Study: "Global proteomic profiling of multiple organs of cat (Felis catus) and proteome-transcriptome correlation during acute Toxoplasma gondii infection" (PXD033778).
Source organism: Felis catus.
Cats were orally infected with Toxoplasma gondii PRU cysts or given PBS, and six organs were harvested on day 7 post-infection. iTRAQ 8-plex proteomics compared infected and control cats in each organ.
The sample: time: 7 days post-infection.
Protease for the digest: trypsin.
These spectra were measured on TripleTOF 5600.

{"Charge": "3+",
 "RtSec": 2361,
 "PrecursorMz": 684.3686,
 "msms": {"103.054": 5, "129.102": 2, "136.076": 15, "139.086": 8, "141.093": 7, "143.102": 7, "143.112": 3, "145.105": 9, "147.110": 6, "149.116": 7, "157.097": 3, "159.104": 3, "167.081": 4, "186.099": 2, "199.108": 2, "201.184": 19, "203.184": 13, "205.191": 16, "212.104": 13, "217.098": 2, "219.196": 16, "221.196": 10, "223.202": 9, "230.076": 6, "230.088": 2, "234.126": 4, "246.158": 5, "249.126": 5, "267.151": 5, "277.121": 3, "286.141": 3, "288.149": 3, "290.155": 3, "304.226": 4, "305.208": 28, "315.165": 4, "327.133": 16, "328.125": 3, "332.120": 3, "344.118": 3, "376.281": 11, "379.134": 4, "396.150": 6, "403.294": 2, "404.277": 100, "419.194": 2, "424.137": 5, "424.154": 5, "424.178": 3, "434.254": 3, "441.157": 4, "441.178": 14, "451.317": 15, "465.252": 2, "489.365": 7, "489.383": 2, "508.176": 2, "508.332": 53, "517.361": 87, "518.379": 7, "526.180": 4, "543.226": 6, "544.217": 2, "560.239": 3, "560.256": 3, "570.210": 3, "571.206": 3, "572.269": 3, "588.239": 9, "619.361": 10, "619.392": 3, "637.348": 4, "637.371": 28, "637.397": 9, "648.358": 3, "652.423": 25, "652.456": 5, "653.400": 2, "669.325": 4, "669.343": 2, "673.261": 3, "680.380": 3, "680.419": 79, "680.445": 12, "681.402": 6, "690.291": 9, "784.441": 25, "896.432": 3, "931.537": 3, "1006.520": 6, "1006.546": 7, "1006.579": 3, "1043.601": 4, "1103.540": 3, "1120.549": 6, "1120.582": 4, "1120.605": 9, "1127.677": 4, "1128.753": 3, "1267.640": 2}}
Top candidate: [iTRAQ8plex]-VLYPNDNFFEGK[iTRAQ8plex], probability 99%
Precursor mass error: -7.1 ppm
Matched intensity: 57%
Bond coverage: 9 of 11
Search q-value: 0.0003
Neutral mass: 2050.084 Da
Order taken from the database: P4-D6
Peak assignments:
136.076: Imm-Y
230.076: internal-ND
246.158: y2-NH3++
305.208: whole tag
344.118: internal-NDN
376.281: a1
404.277: b1
451.317: y1
489.365: a2
508.332: y2
517.361: b2
572.269: y7-NH3++
588.239: internal-PNDNF
619.361: y3-H2O
637.371: y3
652.423: a3
680.419: b3
784.441: y4
931.537: y5
1006.546: b6
1103.540: b7-NH3
1120.605: b7
1267.640: b8